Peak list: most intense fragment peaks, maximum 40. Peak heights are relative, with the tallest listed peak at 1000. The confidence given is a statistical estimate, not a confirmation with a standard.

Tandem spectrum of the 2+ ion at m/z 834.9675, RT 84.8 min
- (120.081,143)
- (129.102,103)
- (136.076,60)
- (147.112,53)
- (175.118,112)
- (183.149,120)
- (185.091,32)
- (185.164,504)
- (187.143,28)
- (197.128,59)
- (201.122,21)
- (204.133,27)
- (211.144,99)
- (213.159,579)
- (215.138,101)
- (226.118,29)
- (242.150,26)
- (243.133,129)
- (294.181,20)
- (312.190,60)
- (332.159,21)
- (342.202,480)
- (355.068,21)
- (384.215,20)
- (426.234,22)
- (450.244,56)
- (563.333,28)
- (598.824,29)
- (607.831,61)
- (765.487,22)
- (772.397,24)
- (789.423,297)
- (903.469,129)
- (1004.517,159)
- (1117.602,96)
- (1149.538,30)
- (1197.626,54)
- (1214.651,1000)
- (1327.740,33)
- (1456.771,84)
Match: VIELPLTNPELFQR
P(correct): 99%
PTMs: none
Peak labels: 175.118 -> y1, 450.244 -> y3, 563.333 -> y4, 789.423 -> y6, 903.469 -> y7, 1004.517 -> y8, 1117.602 -> y9, 1214.651 -> y10, 607.831 -> y10++, 1327.740 -> y11, 1456.771 -> y12, 213.159 -> b2, 342.202 -> b3, 772.397 -> y6-NH3, 1197.626 -> y10-NH3, 598.824 -> y10-H2O++, 185.164 -> a2, 183.149 -> int LP-CO, 187.143 -> int LT-CO, 197.128 -> int LT-H2O, 211.144 -> int LP, 215.138 -> int LT, 243.133 -> int IE, 294.181 -> int PLT-H2O, 312.190 -> int PLT, 426.234 -> int PLTN, 120.081 -> F immonium

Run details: Organism of origin: Homo sapiens. Conditions of this sample: clinical group: rheumatoid arthritis; material: CD4+ T cells; treatment: tocilizumab; time: 4 months; method: LC-MS/MS Q Exactive. Dissociation method: HCD.